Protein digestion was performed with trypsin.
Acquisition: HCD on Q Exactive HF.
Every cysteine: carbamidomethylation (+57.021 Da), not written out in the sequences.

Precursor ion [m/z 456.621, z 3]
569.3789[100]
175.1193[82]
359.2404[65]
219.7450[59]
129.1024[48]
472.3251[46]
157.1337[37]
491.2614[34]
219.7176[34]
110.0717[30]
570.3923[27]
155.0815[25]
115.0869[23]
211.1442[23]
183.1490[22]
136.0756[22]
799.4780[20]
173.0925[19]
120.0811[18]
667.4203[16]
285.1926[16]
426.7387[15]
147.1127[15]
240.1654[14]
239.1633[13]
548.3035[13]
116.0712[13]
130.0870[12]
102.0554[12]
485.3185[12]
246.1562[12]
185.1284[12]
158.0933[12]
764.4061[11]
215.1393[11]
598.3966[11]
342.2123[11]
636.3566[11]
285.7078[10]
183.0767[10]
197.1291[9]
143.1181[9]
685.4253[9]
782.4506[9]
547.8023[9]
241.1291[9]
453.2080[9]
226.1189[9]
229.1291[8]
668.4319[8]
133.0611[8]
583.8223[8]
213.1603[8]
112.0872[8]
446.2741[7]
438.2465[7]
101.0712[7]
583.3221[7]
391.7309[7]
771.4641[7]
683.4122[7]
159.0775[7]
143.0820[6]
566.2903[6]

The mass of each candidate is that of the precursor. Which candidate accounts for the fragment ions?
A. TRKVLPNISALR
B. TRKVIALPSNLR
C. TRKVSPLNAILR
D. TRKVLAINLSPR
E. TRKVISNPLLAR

Answer: E
Count of matched b and y ions: 5 for A, 3 for B, 3 for C, 3 for D and 12 for E.

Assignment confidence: very strong
Peak labels: {"y1 +R": 175.12, "y2 +A": 246.16, "y3 +L": 359.24, "y4 +L": 472.33, "y5 +P": 569.38, "y5++": 285.19, "y6 +N": 683.41, "y6++": 342.21, "b4": 485.32, "b5 +I": 598.40, "b6 +S": 685.43, "b7 +N": 799.48, "y1-NH3": 158.09, "y2-NH3": 229.13, "b2-NH3": 241.13, "b6-H2O": 667.42, "b7-NH3": 782.45, "b7-NH3++": 391.73, "immonium R-NH3": 112.09}